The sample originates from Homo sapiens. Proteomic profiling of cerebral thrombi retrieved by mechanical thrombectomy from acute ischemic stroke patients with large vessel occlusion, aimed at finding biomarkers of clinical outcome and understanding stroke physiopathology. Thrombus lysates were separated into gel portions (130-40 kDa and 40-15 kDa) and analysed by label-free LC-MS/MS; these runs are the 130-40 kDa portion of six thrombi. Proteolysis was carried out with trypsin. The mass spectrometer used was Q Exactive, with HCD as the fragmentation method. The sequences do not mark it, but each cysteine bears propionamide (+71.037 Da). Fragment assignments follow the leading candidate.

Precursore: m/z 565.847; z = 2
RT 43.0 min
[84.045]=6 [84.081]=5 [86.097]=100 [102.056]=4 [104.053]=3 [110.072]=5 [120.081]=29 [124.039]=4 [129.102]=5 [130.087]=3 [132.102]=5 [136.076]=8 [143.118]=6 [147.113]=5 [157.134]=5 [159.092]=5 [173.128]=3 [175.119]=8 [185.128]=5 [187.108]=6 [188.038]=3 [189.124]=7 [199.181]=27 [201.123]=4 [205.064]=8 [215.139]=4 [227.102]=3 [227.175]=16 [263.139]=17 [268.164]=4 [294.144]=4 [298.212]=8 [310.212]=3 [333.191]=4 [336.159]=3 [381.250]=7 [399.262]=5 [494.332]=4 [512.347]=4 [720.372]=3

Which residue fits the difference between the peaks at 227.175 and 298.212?
It works out to 71.037, which fits alanine (A) (residue mass 71.037).

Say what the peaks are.
86.097	immonium L/I
199.181	a2
227.175	b2
205.064	int(GM(+15.99))
298.212	b3
189.124	y2
132.102	y1
185.128	int(IA)
157.134	int(IA-CO)
399.262	int(IALT)
512.347	b5
494.332	b5-H2O
215.139	int(LT)
104.053	immonium M
336.159	y3

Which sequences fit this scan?
LIALTLLGM(+15.99)GL - 95%